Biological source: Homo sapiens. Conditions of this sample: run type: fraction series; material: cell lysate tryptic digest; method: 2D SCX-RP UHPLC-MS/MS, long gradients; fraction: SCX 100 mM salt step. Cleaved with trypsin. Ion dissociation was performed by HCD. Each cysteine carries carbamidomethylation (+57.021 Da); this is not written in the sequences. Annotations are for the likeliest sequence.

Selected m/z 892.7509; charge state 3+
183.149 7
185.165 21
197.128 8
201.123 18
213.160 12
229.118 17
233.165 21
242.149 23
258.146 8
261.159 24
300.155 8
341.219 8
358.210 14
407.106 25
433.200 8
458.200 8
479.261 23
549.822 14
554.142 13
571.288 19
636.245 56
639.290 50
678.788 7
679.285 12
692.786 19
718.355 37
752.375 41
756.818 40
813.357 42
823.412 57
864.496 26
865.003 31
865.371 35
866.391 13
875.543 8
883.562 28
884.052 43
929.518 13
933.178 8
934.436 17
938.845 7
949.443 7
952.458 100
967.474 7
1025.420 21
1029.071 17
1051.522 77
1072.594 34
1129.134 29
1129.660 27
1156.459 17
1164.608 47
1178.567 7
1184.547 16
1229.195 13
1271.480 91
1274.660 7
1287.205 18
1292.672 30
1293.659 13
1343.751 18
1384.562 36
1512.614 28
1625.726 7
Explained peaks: y4 = 479.26; y5 +C = 639.29; y6 +L = 752.38; y7 +A = 823.41; y8 +E = 952.46; y9 +V = 1051.52; y10 +L = 1164.61; y11 +Q = 1292.67; b4 = 458.20; b5 +L = 571.29; b6 +F = 718.36; b7 +M(+15.99) = 865.37; b7++ = 433.20; b8 +C = 1025.42; b9 +M = 1156.46; b10 +D = 1271.48; b10++ = 636.25; b11 +I = 1384.56; b11++ = 692.79; b12 +Q = 1512.61; b12++ = 756.82; b13 +L = 1625.73; b13++ = 813.36; y2-NH3 = 258.15; y8-H2O = 934.44; y11-H2O = 1274.66; internal LV-CO = 185.17; internal DL-CO = 201.12; internal LV = 213.16; internal DL = 229.12; internal LF-CO = 233.17; internal IQ = 242.15; internal LF = 261.16; internal VEA = 300.16; internal QLV = 341.22; internal CMD = 407.11; internal M(+15.99)CMD = 554.14
Hits:
1) RGEDLFM(+15.99)CMDIQLVEALCGFQK (confidence 98%)
Molecular formula: C114H182N30O36S4 | Calculated mass: 2675.2216 Da | Bond coverage: 15 of 21 | Taxon: Homo sapiens | Residues whose order the peaks leave open: R1-D4, G19-K22